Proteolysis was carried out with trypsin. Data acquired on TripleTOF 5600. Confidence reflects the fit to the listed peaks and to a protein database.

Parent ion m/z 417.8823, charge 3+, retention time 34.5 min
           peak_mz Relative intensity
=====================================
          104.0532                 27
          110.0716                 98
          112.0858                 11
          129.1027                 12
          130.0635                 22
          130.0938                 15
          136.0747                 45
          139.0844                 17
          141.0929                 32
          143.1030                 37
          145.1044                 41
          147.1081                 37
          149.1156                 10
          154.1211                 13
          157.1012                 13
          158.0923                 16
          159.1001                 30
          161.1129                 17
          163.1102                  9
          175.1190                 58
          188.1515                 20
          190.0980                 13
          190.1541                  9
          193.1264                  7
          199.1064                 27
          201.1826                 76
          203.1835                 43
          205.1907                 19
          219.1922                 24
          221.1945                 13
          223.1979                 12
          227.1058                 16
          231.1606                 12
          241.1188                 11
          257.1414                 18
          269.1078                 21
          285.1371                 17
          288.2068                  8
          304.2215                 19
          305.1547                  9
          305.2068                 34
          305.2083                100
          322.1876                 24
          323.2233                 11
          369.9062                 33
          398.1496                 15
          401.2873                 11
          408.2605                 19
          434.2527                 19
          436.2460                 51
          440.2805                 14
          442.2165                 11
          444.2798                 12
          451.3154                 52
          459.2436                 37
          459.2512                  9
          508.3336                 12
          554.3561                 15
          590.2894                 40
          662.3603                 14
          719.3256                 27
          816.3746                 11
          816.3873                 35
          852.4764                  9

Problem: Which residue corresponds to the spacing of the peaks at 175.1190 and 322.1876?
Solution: Delta = 147.0686; match: phenylalanine (F) (residue mass 147.0684).

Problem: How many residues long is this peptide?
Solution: Number of residues: 7.

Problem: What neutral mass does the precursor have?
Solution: 1250.625 Da, found by subtracting 1.00728 from the m/z and multiplying the difference by 3.

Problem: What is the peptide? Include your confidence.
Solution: [+304.2054]-MPEMHFR
Estimated probability: 0.99

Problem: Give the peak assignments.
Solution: imm. M (104.05), imm. H (110.07), imm. R-NH3 (112.09), y1-NH3 (158.09), y1 (175.12), y2 (322.19), internal EMH (398.15), a1 (408.26), b1 (436.25), y3-NH3 (442.22), y3 (459.24), y4 (590.29), b3 (662.36), y5 (719.33), y6 (816.39)

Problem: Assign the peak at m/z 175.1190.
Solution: m/z 175.1190 is due to y1, that is, the last residue (R), charge 1+.